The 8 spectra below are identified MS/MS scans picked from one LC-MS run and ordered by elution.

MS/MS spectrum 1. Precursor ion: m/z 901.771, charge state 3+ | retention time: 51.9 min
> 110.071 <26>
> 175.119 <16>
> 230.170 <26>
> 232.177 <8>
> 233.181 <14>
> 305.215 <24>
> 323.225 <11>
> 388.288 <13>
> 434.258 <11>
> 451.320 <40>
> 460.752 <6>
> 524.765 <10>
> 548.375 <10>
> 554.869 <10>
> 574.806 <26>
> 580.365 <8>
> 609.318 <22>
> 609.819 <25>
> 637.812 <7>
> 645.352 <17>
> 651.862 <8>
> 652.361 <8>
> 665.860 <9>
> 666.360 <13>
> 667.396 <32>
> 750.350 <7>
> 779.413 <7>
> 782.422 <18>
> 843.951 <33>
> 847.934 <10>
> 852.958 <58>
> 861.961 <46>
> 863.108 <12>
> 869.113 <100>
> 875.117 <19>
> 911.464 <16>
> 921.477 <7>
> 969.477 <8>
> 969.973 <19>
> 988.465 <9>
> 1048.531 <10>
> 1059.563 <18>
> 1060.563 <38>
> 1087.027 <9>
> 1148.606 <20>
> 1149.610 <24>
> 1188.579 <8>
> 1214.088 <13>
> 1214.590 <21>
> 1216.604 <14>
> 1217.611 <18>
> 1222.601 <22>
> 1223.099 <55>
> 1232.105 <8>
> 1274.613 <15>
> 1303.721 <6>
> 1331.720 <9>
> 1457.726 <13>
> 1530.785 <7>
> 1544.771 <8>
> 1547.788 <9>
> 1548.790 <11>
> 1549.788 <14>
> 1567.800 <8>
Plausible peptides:
1. [TMTpro]-EC[Carbamidomethyl]LGRLDS[Phospho]LPEHEDSEK[TMTpro] with an M+1 precursor	0.99
Formula: C98[13C]14H183N26[15N]4O42PS
Explained intensity: 34%
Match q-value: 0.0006
Precursor neutral mass: 2702.291 Da (M+1 peak)
Fragment annotation:
mz,ion
451.320,y1
580.365,y2
667.396,y3
782.422,y4
911.464,y5
1048.531,y6
524.765,y6^2
1274.613,y8
637.812,y8^2
434.258,b1
460.752,b5^2
1148.606,b7
574.806,b7^2
609.318,b8-H3PO4^2
665.860,b9-H3PO4^2
969.477,b14-H3PO4^2
110.071,Imm-H
305.215,intact tag
609.819,b8-H3PO4^2+i
666.360,b9-H3PO4^2+i
969.973,b14-H3PO4^2+i
1149.610,b7+i

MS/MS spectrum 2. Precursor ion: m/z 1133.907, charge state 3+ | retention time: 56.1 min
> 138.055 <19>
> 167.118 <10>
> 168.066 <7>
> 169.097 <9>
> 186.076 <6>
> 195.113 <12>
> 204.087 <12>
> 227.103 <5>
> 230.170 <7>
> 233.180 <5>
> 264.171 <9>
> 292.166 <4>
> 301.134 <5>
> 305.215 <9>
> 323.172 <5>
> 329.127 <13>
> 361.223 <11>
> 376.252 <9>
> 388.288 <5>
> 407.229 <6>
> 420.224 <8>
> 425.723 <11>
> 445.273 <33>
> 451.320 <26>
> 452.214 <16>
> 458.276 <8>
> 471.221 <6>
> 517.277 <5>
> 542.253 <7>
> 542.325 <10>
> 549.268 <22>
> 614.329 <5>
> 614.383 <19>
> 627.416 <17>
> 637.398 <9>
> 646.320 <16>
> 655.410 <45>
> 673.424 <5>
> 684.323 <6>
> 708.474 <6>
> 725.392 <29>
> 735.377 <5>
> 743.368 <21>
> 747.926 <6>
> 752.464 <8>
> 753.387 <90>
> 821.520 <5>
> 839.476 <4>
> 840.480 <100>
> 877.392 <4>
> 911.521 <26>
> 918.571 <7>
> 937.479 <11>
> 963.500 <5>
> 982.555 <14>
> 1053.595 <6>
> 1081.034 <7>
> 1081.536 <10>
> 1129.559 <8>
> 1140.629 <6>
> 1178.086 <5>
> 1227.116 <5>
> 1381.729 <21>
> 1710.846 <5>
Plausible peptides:
1. [TMTpro]-AS[Phospho]PLPPPPPPPGAEPAC[Carbamidomethyl]PGSSAAAPEYK[TMTpro] with an M+1 precursor	0.99
Formula: C138[13C]14H235N32[15N]4O47PS
Explained intensity: 71%
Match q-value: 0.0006
Precursor neutral mass: 3398.699 Da (M+1 peak)
Fragment annotation:
mz,ion
451.320,y1
614.383,y2
840.480,y4
911.521,y5
982.555,y6
1053.595,y7
1140.629,y8
614.329,y9^2
1381.729,y11
1081.034,y19^2
1129.559,y20^2
1178.086,y21^2
376.252,b1
753.387,b4
445.273,b2-H3PO4
542.325,b3-H3PO4
655.410,b4-H3PO4
735.377,b4-H2O
752.464,b5-H3PO4
725.392,a4
167.118,internal PP-CO
169.097,internal PA
195.113,internal PP
227.103,internal EP
292.166,internal PPP
323.172,internal PPGA
329.127,internal PAC[Carbamidomethyl]
420.224,internal PPPGA
452.214,internal PPGAE
471.221,internal PGSSAA
517.277,internal PPPPGA
549.268,internal PPPGAE
305.215,intact tag
1081.536,y19^2+i

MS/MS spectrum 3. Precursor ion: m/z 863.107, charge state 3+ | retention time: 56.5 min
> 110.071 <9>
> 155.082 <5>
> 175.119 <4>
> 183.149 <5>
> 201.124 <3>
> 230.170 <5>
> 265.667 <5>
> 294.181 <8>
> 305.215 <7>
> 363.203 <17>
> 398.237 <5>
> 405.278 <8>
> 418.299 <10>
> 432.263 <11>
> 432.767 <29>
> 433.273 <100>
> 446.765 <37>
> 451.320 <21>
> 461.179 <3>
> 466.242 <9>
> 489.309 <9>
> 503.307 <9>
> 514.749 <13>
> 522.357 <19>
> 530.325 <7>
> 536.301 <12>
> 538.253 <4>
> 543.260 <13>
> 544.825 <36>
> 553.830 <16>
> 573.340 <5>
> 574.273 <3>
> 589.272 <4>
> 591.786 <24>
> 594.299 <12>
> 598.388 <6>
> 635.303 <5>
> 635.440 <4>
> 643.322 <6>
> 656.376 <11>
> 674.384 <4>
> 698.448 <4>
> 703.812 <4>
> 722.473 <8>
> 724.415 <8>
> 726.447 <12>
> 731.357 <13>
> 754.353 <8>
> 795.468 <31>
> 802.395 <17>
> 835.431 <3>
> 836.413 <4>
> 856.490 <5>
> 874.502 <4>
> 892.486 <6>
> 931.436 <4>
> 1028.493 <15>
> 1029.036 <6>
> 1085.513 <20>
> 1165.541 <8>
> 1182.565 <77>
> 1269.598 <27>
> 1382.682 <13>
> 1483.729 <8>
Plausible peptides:
1. [TMTpro]-QPPVS[Phospho]PLTLSPGPEAHQGFSR with an M+1 precursor	0.99
Formula: C106[13C]7H178N29[15N]2O36P
Explained intensity: 58%
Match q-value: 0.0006
Precursor neutral mass: 2586.299 Da (M+1 peak)
Fragment annotation:
mz,ion
175.119,y1
466.242,y4
594.299,y5
731.357,y6
802.395,y7
931.436,y8
1028.493,y9
514.749,y9^2
1085.513,y10
543.260,y10^2
1182.565,y11
591.786,y11^2
1269.598,y12
635.303,y12^2
1382.682,y13
1483.729,y14
433.273,b1
530.325,b2
726.447,b4
1165.541,y11-NH3
795.468,b5-H3PO4
405.278,a1
698.448,a4
155.082,internal PG
201.124,internal LS
294.181,internal PPV
461.179,internal PPVS[Phospho]
589.272,internal PGPEAH
110.071,Imm-H
305.215,intact tag

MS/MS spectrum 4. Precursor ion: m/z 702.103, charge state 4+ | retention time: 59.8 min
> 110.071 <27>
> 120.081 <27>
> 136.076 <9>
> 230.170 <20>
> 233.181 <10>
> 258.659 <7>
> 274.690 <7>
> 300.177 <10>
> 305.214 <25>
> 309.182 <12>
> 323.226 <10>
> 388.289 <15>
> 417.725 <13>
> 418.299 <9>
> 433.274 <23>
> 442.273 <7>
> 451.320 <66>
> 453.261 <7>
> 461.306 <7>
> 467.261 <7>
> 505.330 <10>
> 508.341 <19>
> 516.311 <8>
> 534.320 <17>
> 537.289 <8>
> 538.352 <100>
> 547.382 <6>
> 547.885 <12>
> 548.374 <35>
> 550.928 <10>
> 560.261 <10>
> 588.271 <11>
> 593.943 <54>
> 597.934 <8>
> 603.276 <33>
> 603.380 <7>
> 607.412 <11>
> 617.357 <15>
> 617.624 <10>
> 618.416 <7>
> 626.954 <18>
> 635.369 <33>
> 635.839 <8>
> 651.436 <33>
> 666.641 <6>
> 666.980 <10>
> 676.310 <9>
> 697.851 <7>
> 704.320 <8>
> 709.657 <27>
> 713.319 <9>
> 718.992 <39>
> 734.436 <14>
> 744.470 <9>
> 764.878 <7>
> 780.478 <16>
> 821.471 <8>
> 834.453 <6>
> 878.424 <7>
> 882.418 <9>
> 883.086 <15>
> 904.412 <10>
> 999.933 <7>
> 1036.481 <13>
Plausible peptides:
1. [TMTpro]-QTTVSNSQQAYQEAFEISK[TMTpro] with a calcium ion in place of two protons (+37.947 Da); the site is not settled	0.90
Precursor neutral mass: 2804.383 Da
Fragment annotation:
mz,ion
451.320,y1
538.352,y2
651.436,y3
780.478,y4
1036.481,y15^2
433.274,b1
534.320,b2
635.369,b3
734.436,b4
821.471,b5
516.311,b2-H2O
617.357,b3-H2O
697.851,p-NH3^4
120.081,Imm-F
136.076,Imm-Y
305.214,intact tag

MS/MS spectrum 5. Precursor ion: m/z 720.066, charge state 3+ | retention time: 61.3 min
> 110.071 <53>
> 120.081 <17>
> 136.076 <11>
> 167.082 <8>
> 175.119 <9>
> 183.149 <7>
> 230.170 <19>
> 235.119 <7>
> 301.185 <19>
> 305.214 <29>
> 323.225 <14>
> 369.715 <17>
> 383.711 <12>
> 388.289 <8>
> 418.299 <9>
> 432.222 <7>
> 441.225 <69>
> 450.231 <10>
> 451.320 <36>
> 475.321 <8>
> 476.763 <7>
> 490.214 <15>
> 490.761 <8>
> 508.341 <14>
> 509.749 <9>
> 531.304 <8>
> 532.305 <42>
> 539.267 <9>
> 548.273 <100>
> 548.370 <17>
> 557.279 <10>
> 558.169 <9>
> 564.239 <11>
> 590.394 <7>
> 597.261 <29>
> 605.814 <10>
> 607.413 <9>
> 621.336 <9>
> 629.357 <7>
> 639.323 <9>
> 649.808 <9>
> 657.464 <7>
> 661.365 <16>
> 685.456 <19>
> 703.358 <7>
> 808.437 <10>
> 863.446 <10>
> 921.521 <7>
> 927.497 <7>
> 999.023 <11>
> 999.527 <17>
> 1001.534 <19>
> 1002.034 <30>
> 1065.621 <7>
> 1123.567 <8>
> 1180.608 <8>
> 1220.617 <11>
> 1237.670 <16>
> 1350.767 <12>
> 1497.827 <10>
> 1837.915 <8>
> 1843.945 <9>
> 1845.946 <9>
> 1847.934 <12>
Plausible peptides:
1. [TMTpro]-PMQFLGDEETVRK[TMTpro]	0.85
2. none of these	0.15
Formula: C83[13C]14H158N20[15N]4O28S
Explained intensity: 18%
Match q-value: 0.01
Precursor neutral mass: 2157.176 Da
Fragment annotation:
mz,ion
451.320,y1
607.413,y2
1065.621,y6
1237.670,y8
1350.767,y9
1497.827,y10
661.365,b3
808.437,b4
921.521,b5
590.394,y2-NH3
120.081,Imm-F
305.214,intact tag

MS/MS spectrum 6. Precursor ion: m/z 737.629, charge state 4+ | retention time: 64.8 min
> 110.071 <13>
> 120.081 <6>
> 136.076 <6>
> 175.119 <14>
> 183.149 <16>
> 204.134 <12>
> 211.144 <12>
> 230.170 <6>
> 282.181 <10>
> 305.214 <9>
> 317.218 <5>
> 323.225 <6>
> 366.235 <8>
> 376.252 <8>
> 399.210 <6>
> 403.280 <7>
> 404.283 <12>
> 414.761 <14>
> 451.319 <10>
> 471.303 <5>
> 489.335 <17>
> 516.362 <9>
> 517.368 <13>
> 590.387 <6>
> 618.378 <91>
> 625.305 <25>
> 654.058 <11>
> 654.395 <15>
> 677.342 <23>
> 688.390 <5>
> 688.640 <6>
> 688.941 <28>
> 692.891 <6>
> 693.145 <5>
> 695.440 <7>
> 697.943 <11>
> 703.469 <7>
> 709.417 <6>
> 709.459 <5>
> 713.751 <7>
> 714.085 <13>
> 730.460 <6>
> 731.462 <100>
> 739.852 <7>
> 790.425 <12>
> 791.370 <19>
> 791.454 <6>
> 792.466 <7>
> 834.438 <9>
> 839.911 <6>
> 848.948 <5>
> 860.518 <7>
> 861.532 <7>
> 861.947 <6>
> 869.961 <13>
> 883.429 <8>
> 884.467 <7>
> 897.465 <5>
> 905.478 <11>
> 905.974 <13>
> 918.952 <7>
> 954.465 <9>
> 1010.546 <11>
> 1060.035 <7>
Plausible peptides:
1. [TMTpro]-ALELPLAASSIPRPRT[Phospho]PS[Phospho]PESHR with an M+1 precursor	0.90
2. [TMTpro]-ALELPLAASS[Phospho]IPRPRTPS[Phospho]PESHR with an M+1 precursor	0.05
These differ only in where the modification sits.
Formula: C116[13C]7H207N35[15N]2O42P2
Explained intensity: 47%
Precursor neutral mass: 2946.487 Da (M+1 peak)
Fragment annotation for the first candidate:
mz,ion
175.119,y1
399.210,y3
625.305,y5
376.252,b1
489.335,b2
618.378,b3
731.462,b4
739.852,y12-H3PO4^2
839.911,y14-H3PO4^2
883.429,y15-H3PO4^2
918.952,y16-H3PO4^2
954.465,y17-H3PO4^2
590.387,a3
703.469,a4
183.149,internal LP-CO
211.144,internal LP
282.181,internal PLA
110.071,Imm-H
305.214,intact tag

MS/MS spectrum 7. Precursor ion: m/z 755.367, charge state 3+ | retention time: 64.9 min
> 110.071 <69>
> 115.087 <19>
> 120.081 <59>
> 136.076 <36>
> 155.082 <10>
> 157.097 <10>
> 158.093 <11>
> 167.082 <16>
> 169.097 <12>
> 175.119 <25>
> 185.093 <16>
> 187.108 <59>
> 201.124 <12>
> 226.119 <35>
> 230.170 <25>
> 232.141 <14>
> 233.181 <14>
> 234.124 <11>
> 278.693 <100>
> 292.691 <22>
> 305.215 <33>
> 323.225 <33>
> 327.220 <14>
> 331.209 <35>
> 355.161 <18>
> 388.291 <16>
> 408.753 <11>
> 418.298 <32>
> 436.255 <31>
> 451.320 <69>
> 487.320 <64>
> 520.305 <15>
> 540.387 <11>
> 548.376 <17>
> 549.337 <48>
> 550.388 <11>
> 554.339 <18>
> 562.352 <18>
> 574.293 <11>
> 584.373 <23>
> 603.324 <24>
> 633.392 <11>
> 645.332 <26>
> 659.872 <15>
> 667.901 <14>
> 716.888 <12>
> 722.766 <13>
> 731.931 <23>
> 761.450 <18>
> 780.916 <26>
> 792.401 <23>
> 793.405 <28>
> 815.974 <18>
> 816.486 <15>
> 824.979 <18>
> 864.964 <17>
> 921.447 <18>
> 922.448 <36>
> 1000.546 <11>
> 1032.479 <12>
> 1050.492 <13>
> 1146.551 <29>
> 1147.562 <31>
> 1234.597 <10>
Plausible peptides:
1. [TMTpro]-LS[Phospho]PPYSSPQEFAQDVGR with an M+2 precursor	0.95
Formula: C91[13C]7H150N23[15N]2O34P
Explained intensity: 36%
Precursor neutral mass: 2263.079 Da (M+2 peak)
Fragment annotation:
mz,ion
175.119,y1
232.141,y2
331.209,y3
574.293,y5
645.332,y6
792.401,y7
921.447,y8
1146.551,y10
418.298,b1
158.093,y1-NH3
1032.479,y9-NH3
487.320,b2-H3PO4
584.373,b3-H3PO4
355.161,internal PQE
120.081,Imm-F
136.076,Imm-Y
305.215,intact tag
793.405,y7+i
922.448,y8+i
1147.562,y10+i

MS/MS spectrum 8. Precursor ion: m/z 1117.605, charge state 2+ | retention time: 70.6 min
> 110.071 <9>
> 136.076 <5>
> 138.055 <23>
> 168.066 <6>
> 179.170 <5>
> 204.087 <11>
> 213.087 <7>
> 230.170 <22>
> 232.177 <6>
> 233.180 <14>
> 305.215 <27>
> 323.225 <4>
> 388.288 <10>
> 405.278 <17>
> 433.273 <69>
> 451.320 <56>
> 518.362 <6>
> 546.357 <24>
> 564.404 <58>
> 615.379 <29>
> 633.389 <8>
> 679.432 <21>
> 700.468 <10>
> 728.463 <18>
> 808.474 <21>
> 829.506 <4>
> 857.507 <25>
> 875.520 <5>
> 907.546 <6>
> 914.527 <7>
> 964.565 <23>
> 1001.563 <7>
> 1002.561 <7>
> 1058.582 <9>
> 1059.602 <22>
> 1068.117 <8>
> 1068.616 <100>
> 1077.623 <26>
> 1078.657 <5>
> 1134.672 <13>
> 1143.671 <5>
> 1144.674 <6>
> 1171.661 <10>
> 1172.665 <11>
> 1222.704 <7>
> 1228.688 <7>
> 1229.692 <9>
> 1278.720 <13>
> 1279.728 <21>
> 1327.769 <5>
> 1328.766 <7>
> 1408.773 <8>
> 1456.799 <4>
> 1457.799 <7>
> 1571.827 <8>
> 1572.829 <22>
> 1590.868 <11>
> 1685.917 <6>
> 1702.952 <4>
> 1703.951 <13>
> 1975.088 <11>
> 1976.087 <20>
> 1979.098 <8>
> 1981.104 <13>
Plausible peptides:
1. [TMTpro]-QLS[Phospho]LEGSGLGVEDLK[TMTpro] with an M+1 precursor	0.95
2. [TMTpro]-QLSLEGS[Phospho]GLGVEDLK[TMTpro] with an M+1 precursor	0.05
These differ only in where the modification sits.
Formula: C82[13C]14H164N19[15N]4O34P
Explained intensity: 69%
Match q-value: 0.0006
Precursor neutral mass: 2233.195 Da (M+1 peak)
Fragment annotation for the first candidate:
mz,ion
451.320,y1
564.404,y2
679.432,y3
808.474,y4
907.546,y5
964.565,y6
1134.672,y8
1278.720,y10
433.273,b1
546.357,b2
1702.952,y14-H3PO4
615.379,b3-H3PO4
728.463,b4-H3PO4
857.507,b5-H3PO4
914.527,b6-H3PO4
1001.563,b7-H3PO4
1058.582,b8-H3PO4
1171.661,b9-H3PO4
1228.688,b10-H3PO4
1456.799,b12-H3PO4
1571.827,b13-H3PO4
405.278,a1
518.362,a2
1068.117,p-H3PO4^2
305.215,intact tag
1002.561,b7-H3PO4+i
1068.616,p-H3PO4^2+i
1172.665,b9-H3PO4+i
1229.692,b10-H3PO4+i
1279.728,y10+i
1457.799,b12-H3PO4+i
1572.829,b13-H3PO4+i
1703.951,y14-H3PO4+i

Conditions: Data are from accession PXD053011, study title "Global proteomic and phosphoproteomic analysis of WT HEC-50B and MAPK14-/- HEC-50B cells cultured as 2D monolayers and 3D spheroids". Origin (species): Homo sapiens. Sample conditions: strain: HEC-50B; material: cells; time: 12 days culture; extract: phosphopeptides (Fe-NTA enrichment); mixed conditions: wild type and MAPK14 knockout, 2D monolayer and 3D spheroid; fraction: 2. For digestion, trypsin was used. Instrument: Orbitrap Exploris 480, HCD.